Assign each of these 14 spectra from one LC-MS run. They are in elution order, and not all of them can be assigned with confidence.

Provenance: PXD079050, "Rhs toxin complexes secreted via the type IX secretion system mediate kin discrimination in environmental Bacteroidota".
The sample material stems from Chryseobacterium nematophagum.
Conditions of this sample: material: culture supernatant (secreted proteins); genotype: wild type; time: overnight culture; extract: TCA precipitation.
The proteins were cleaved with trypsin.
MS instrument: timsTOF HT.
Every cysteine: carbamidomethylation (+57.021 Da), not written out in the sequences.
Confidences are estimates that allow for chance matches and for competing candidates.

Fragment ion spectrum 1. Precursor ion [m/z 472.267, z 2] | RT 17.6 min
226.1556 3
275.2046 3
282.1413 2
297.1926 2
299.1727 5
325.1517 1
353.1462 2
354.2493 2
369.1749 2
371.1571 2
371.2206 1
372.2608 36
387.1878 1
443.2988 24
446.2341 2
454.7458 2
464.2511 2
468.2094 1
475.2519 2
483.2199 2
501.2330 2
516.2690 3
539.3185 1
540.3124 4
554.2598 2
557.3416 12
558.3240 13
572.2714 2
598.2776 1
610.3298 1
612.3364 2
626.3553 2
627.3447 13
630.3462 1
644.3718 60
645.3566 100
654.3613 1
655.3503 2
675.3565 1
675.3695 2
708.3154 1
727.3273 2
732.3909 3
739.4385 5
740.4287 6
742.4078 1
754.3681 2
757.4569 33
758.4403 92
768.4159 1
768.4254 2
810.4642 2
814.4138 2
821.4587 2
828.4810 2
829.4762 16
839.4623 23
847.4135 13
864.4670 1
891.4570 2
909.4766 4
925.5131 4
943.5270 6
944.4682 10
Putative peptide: NALSN(+0.98)APKK [55%] / N(+0.98)ALSNAPKK [30%]
What each peak is for the first candidate: [(226.1556, "int PK"), (275.2046, "y2"), (282.1413, "b3-NH3"), (297.1926, "int APK"), (299.1727, "b3"), (354.2493, "y3-H2O"), (369.1749, "b4-NH3"), (371.1571, "int SN(+0.98)AP"), (372.2608, "y3"), (387.1878, "int ALSN(+0.98)"), (443.2988, "y4"), (483.2199, "b5-H2O"), (501.2330, "b5"), (554.2598, "b6-H2O"), (558.3240, "y5"), (572.2714, "b6"), (627.3447, "y6-H2O"), (645.3566, "y6"), (740.4287, "y7-H2O"), (758.4403, "y7"), (829.4762, "y8"), (943.5270, "parent")]

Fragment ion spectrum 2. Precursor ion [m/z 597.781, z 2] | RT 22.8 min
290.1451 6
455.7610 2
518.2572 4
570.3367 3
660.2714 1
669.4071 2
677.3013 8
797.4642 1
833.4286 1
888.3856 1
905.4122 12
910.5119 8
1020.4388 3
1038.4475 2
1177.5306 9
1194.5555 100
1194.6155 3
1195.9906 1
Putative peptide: RNGSFDIDDR [90%]
What each peak is: [(290.1451, "y2"), (518.2572, "y4"), (660.2714, "b6-NH3"), (677.3013, "b6"), (888.3856, "b8-NH3"), (905.4122, "b8"), (1020.4388, "b9"), (1038.4475, "y9"), (1194.5555, "parent")]

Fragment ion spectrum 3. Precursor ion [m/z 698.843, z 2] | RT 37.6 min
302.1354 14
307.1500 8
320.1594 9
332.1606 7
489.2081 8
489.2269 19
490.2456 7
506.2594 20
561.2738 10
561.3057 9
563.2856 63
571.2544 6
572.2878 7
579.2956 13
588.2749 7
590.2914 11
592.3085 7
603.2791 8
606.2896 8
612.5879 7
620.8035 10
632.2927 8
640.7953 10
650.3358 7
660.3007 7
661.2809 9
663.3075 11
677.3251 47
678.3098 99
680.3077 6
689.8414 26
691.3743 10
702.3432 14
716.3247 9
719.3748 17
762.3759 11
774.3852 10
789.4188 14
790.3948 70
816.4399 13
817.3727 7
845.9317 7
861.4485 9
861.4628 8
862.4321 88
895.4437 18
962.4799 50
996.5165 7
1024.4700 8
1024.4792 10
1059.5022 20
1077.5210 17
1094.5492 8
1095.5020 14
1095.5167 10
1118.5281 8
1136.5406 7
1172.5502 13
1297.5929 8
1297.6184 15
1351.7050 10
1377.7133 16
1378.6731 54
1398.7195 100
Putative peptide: VGYNTAIN(+0.98)GPFN(+0.98)K [95%]
What each peak is: [(320.1594, "b3"), (489.2269, "y4-NH3"), (506.2594, "y4"), (563.2856, "y5"), (588.2749, "b6-H2O"), (606.2896, "b6"), (620.8035, "y11^2"), (640.7953, "y12-NH3^2"), (661.2809, "y6-NH3"), (678.3098, "y6"), (689.8414, "parent-H2O^2"), (691.3743, "a7"), (702.3432, "b7-NH3"), (719.3748, "b7"), (817.3727, "b8-NH3"), (862.4321, "y8"), (1059.5022, "y10-H2O"), (1077.5210, "y10"), (1118.5281, "b11-NH3"), (1297.6184, "y12")]

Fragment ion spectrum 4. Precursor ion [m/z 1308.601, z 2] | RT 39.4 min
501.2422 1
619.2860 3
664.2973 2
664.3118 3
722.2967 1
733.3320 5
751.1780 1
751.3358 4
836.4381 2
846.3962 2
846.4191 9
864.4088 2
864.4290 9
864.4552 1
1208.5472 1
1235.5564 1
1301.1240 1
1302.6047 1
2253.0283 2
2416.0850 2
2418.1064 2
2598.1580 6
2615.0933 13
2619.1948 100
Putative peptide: SLYHYSIPYACQTGQ(+0.98)INPCTNK [40%] / SLYHYSIPYACQ(+0.98)TGQINPCTNK [35%] / SLYHYSIPYACQTGQIN(+0.98)PCTNK [5%]
What each peak is for the first candidate: [(501.2422, "b4"), (619.2860, "y5"), (664.3118, "b5"), (733.3320, "y6"), (751.3358, "b6"), (836.4381, "a7"), (846.4191, "y7"), (864.4290, "b7"), (1208.5472, "y20^2"), (1235.5564, "b21^2"), (2253.0283, "y19"), (2416.0850, "y20")]

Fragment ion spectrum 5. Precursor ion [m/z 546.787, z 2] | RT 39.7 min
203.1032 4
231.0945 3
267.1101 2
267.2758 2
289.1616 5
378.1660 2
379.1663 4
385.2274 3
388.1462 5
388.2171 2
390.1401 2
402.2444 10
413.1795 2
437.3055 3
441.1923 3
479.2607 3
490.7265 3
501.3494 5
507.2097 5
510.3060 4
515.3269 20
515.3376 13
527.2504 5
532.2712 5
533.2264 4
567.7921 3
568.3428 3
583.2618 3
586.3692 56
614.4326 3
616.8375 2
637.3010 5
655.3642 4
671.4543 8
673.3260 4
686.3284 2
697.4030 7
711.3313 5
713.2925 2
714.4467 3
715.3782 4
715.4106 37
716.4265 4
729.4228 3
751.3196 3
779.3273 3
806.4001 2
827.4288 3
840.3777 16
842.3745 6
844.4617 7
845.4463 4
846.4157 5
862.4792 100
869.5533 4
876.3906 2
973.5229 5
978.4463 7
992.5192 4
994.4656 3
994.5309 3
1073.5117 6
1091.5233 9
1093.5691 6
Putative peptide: TEFQ(+0.98)ALLNR [99%]
What each peak is: [(203.1032, "a2"), (231.0945, "b2"), (289.1616, "y2"), (378.1660, "b3"), (402.2444, "y3"), (507.2097, "b4"), (515.3269, "y4"), (586.3692, "y5"), (673.3260, "b6-H2O"), (715.4106, "y6"), (845.4463, "y7-NH3"), (862.4792, "y7"), (973.5229, "y8-H2O")]

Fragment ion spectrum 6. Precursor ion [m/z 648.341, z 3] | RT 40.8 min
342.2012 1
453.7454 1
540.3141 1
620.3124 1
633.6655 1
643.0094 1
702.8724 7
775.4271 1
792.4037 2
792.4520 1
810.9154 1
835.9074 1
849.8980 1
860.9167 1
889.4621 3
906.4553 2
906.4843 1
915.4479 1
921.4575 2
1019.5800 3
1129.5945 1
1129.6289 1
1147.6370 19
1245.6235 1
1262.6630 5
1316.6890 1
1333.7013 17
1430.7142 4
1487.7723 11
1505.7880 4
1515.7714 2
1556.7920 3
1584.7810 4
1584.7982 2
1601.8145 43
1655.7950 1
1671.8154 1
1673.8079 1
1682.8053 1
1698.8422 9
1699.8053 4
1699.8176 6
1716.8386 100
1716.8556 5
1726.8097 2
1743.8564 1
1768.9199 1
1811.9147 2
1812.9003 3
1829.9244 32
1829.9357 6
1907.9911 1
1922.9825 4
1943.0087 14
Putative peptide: LLDNT(-18.01)AADQLNFSNLRR [85%]
What each peak is: [(342.2012, "b3"), (453.7454, "y7^2"), (702.8724, "y12^2"), (775.4271, "y6-NH3"), (792.4037, "y14-H2O^2"), (792.4520, "y6"), (889.4621, "y7-NH3"), (906.4553, "y16-H2O^2"), (906.4843, "y7"), (1019.5800, "y8"), (1129.6289, "y9-H2O"), (1147.6370, "y9"), (1245.6235, "y10-NH3"), (1262.6630, "y10"), (1316.6890, "y11-NH3"), (1333.7013, "y11"), (1487.7723, "y13"), (1584.7810, "y14-NH3"), (1601.8145, "y14"), (1698.8422, "y15-H2O"), (1699.8176, "y15-NH3"), (1716.8386, "y15"), (1768.9199, "b16"), (1811.9147, "y16-H2O"), (1812.9003, "y16-NH3"), (1829.9244, "y16"), (1943.0087, "parent")]

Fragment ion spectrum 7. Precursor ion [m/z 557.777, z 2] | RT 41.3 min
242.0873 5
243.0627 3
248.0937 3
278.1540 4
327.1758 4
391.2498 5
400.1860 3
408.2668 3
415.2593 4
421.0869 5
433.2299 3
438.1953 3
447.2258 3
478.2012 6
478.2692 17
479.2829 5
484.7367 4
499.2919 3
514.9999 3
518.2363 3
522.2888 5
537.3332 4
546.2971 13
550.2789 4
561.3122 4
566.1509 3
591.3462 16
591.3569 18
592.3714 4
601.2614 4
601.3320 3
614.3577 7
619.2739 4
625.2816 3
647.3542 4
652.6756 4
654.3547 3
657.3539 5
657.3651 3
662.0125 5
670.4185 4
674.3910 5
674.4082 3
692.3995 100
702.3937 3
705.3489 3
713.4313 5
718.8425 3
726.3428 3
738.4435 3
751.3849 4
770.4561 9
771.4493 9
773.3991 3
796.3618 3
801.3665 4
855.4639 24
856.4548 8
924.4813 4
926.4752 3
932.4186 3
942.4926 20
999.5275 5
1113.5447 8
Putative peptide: N(+0.98)GSYTLSIMK [98%]
What each peak is: [(243.0627, "b3-NH3"), (278.1540, "y2"), (478.2692, "y4"), (591.3569, "y5"), (619.2739, "b6-H2O"), (674.3910, "y6-H2O"), (692.3995, "y6"), (855.4639, "y7"), (924.4813, "y8-H2O"), (942.4926, "y8"), (999.5275, "y9")]

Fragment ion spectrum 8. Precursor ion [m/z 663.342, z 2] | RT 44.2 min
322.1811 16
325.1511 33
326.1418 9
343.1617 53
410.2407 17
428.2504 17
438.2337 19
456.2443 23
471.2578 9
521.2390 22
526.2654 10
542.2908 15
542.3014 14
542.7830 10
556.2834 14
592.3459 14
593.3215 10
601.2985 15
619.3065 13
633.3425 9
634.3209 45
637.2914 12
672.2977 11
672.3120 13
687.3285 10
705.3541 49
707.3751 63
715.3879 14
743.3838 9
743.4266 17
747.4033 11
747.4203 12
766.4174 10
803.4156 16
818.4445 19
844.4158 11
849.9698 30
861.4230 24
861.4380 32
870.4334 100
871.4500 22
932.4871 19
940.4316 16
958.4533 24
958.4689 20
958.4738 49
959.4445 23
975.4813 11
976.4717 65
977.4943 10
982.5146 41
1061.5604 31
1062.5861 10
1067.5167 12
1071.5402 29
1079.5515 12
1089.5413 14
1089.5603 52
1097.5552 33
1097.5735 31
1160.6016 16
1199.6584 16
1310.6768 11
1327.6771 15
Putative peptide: EVNLYN(+0.98)KNLAF [60%] / EVNLYNKN(+0.98)LAF [35%]
What each peak is for the first candidate: [(325.1511, "b3-H2O"), (343.1617, "b3"), (428.2504, "a4"), (438.2337, "b4-H2O"), (456.2443, "b4"), (471.2578, "int N(+0.98)KNL"), (521.2390, "int YN(+0.98)KN"), (592.3459, "y5"), (601.2985, "b5-H2O"), (619.3065, "b5"), (707.3751, "y6"), (844.4158, "b7-H2O"), (870.4334, "y7"), (958.4689, "b8-H2O"), (959.4445, "b8-NH3"), (976.4717, "b8"), (1061.5604, "a9"), (1071.5402, "b9-H2O"), (1089.5603, "b9"), (1097.5552, "y9"), (1160.6016, "b10")]

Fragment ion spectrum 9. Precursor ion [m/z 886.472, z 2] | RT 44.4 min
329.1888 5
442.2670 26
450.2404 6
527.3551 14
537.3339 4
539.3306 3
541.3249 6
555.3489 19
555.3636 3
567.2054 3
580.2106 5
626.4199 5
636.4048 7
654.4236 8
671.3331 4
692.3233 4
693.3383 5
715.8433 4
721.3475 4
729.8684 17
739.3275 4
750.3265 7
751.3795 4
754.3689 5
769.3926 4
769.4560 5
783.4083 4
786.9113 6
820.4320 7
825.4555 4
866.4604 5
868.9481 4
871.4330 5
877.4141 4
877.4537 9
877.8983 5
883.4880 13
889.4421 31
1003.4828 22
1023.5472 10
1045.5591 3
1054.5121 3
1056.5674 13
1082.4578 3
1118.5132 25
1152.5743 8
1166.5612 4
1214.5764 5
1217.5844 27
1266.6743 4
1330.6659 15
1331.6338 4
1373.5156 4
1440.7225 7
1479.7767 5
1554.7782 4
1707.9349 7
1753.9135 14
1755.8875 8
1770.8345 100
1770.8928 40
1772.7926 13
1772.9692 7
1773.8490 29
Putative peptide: LSLQIVDNPVQN(+0.98)GM(+15.99)VK [75%] / LSLQIVDNPVQ(+0.98)NGM(+15.99)VK [15%]
What each peak is for the first candidate: [(442.2670, "b4"), (450.2404, "y4"), (527.3551, "a5"), (537.3339, "b5-H2O"), (555.3489, "b5"), (626.4199, "a6"), (636.4048, "b6-H2O"), (654.4236, "b6"), (721.3475, "y13-NH3^2"), (729.8684, "y13^2"), (769.4560, "b7"), (866.4604, "b8-NH3"), (877.4537, "parent-H2O^2"), (883.4880, "b8"), (889.4421, "y8"), (1003.4828, "y9"), (1054.5121, "y10-CH4SO"), (1118.5132, "y10"), (1217.5844, "y11"), (1266.6743, "y12-CH4SO"), (1330.6659, "y12"), (1440.7225, "y13-H2O"), (1554.7782, "y14-NH3")]

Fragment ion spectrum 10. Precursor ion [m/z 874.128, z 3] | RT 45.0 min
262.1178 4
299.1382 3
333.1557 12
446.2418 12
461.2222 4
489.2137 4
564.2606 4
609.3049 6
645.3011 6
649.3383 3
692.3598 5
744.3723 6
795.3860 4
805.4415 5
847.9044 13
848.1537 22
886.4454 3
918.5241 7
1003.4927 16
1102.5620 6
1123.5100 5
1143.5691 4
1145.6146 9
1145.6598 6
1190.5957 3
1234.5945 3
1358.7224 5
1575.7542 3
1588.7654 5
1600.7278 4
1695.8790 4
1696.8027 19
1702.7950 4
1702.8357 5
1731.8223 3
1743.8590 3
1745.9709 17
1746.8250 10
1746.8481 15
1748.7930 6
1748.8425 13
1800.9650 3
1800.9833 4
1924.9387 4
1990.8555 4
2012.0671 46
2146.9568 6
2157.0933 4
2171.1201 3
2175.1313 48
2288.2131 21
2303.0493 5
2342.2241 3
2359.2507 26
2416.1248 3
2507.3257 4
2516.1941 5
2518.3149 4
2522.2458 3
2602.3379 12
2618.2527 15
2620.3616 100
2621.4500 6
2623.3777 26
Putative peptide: NFAIYPNPSKDEVNILLKNSSQ(+0.98)K [55%] / NFAIYPNPSKDEVNILLKN(+0.98)SSQK [40%]
What each peak is for the first candidate: [(262.1178, "b2"), (333.1557, "b3"), (446.2418, "b4"), (564.2606, "y5"), (609.3049, "b5"), (692.3598, "y6"), (795.3860, "b14^2"), (805.4415, "y7"), (918.5241, "y8"), (1145.6598, "y10"), (1702.8357, "b15"), (1800.9650, "y16"), (2012.0671, "y18"), (2157.0933, "y19-H2O"), (2171.1201, "b19"), (2175.1313, "y19"), (2288.2131, "y20"), (2342.2241, "y21-NH3"), (2359.2507, "y21"), (2620.3616, "parent")]

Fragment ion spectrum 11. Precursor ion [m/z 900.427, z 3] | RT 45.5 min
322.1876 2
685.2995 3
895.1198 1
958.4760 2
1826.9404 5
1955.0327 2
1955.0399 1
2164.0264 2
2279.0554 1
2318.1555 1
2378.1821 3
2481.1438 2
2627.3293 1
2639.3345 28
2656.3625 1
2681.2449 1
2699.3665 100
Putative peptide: FATTDPLSEKFPYNSTYAFQ(+0.98)ENK [20%] / FATTDPLSEKFPYNSTYAFQEN(+0.98)K [15%] / FATTDPLSEKFPYN(+0.98)STYAFQENK [15%]
What each peak is for the first candidate: [(2164.0264, "y18"), (2279.0554, "y19"), (2481.1438, "y21")]

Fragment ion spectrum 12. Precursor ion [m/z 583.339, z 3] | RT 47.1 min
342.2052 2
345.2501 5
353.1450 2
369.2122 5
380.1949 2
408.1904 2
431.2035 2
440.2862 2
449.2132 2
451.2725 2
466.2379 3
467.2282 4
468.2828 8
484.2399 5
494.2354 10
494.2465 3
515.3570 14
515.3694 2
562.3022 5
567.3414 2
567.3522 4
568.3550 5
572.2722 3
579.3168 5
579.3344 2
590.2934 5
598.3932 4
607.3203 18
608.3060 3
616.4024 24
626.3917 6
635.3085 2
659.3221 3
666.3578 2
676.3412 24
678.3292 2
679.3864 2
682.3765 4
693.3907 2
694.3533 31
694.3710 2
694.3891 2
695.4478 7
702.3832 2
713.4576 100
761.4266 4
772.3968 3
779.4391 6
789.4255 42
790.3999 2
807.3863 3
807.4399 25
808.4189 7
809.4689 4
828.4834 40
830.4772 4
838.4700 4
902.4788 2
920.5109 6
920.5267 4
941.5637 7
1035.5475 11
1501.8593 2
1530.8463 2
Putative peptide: N(+0.98)IQHISIIDPTGIVVK [60%] / NIQ(+0.98)HISIIDPTGIVVK [35%]
What each peak is for the first candidate: [(342.2052, "int IID"), (345.2501, "y3"), (369.2122, "int PTGI"), (466.2379, "a4"), (468.2828, "int PTGIV"), (494.2354, "b4"), (515.3570, "y5"), (567.3522, "int PTGIVV"), (590.2934, "b5-NH3"), (598.3932, "y6-H2O"), (607.3203, "b5"), (616.4024, "y6"), (666.3578, "a6"), (676.3412, "b6-H2O"), (694.3533, "b6"), (695.4478, "y7-H2O"), (702.3832, "b13^2"), (713.4576, "y7"), (779.4391, "a7"), (789.4255, "b7-H2O"), (790.3999, "b7-NH3"), (807.4399, "b7"), (828.4834, "y8"), (920.5267, "b8"), (941.5637, "y9"), (1035.5475, "b9"), (1501.8593, "y14-H2O")]

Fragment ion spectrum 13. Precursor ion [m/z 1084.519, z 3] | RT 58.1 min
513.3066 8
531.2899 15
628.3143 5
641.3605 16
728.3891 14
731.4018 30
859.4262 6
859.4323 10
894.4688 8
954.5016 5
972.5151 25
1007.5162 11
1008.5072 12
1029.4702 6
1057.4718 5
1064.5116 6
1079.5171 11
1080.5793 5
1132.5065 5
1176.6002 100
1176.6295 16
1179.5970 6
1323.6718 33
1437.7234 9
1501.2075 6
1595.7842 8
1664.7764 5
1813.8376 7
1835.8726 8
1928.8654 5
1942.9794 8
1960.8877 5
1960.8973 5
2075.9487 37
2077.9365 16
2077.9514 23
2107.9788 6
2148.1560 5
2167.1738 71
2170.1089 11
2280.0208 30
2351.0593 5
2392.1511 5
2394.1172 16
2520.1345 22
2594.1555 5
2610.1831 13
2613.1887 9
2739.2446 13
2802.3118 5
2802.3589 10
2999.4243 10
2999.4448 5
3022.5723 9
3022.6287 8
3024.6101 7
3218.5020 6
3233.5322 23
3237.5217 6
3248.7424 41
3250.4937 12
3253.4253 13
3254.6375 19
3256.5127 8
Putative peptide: VQTALQSMLN(+0.98)GFYDSGTNFPANYSIDIQR [90%]
What each peak is: [(513.3066, "b5"), (531.2899, "y4"), (641.3605, "b6"), (728.3891, "b7"), (731.4018, "y6"), (859.4323, "b8"), (894.4688, "y7"), (954.5016, "b9-H2O"), (972.5151, "b9"), (1008.5072, "y8"), (1176.6002, "y10"), (1323.6718, "y11"), (1437.7234, "y12"), (1595.7842, "y14"), (1664.7764, "y15-H2O"), (1928.8654, "b18"), (1960.8973, "y17"), (2075.9487, "b19"), (2107.9788, "y18"), (2280.0208, "y20"), (2594.1555, "y23-NH3"), (2739.2446, "y24")]

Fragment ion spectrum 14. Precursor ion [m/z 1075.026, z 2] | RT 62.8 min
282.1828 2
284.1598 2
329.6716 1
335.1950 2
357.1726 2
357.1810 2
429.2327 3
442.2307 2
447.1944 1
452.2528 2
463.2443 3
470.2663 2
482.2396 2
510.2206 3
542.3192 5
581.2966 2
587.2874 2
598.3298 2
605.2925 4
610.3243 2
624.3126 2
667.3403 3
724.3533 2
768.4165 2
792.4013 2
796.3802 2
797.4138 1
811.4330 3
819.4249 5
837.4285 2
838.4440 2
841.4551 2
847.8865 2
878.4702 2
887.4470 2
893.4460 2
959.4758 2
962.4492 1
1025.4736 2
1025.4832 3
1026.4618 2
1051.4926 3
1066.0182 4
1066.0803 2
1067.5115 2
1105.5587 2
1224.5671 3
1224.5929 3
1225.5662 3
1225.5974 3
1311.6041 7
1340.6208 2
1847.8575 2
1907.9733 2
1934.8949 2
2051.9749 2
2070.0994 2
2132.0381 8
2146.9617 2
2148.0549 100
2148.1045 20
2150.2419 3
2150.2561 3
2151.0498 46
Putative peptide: LTSGTYTLSAQTEQ(+0.98)GFQSTK [70%] / LTSGTYTLSAQTEQGFQSTK at M+1 [10%] / LTSGTYTLSAQ(+0.98)TEQGFQSTK [10%]
What each peak is for the first candidate: [(284.1598, "b3-H2O"), (335.1950, "y3"), (442.2307, "b5-H2O"), (463.2443, "y4"), (605.2925, "b6-H2O"), (610.3243, "y5"), (667.3403, "y6"), (724.3533, "b7"), (796.3802, "y7"), (819.4249, "b8-H2O"), (837.4285, "b8"), (1026.4618, "y9"), (1066.0182, "parent-H2O^2"), (1105.5587, "b11-H2O"), (1224.5929, "b12"), (1225.5662, "y11"), (1225.5974, "b12 13C"), (1847.8575, "y17"), (1934.8949, "y18")]